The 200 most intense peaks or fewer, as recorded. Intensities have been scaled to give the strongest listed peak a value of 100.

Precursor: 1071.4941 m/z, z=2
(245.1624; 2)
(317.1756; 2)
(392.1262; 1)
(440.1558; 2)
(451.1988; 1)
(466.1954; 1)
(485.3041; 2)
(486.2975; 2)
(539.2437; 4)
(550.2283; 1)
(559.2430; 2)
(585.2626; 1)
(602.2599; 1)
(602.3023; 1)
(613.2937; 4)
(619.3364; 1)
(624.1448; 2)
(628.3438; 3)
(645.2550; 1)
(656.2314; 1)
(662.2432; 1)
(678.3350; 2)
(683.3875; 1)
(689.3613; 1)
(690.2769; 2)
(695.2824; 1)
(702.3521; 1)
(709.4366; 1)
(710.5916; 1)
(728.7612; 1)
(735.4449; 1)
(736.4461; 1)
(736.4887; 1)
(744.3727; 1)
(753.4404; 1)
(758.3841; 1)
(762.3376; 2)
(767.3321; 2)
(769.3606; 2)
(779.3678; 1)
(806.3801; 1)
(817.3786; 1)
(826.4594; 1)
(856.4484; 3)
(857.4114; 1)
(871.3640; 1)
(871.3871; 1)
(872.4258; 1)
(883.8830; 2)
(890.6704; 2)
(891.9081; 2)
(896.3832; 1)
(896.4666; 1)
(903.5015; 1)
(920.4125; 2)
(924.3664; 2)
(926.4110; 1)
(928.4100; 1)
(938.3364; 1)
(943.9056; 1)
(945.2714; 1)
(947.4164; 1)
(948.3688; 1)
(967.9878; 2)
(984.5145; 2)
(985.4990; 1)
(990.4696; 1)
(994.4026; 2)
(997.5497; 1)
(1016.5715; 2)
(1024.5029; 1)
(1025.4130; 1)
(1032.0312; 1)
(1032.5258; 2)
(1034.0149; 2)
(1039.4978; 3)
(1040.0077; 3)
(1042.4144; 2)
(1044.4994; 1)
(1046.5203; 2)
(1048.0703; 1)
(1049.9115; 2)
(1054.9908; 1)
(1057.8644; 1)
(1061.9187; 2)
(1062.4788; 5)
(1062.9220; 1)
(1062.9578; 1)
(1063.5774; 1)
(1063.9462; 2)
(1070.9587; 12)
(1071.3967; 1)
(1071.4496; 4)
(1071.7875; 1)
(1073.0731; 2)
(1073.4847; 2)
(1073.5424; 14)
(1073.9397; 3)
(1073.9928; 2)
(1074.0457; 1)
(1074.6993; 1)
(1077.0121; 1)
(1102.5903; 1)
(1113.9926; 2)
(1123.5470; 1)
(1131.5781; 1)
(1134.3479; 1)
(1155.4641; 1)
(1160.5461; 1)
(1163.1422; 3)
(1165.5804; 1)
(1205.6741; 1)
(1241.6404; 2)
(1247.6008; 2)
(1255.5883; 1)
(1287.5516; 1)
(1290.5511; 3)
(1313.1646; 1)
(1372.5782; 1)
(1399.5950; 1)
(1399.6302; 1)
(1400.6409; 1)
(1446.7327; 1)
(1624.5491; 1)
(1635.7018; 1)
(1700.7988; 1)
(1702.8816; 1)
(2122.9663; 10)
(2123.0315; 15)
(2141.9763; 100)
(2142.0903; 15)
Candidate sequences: {"FSQSGLM[Oxidation]EDFQLDGEVPAR": "90%"}
Modifications: oxidation on M7
Molecular formula: C92H140N24O33S
Error: +0.1 ppm
Explained intensity: 37%
Bond coverage: 7 of 18
Order not fixed by the main ion series: F1-M7, G14-R19
Annotation: 628.3438 (y(6)); 856.4484 (y(8)); 984.5145 (y(9)); 1131.5781 (y(10)); 767.3321 (b(7)); 896.3832 (b(8)); 1399.5950 (b(12)); 602.3023 (b(6)-H2O); 1039.4978 (parent-CH4SO^2); 1062.4788 (parent-H2O^2); 2141.9763 (parent); 1040.0077 (parent-CH4SO^2 M+1)

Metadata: Enzymatic digestion was performed using trypsin. MS used: timsTOF Pro.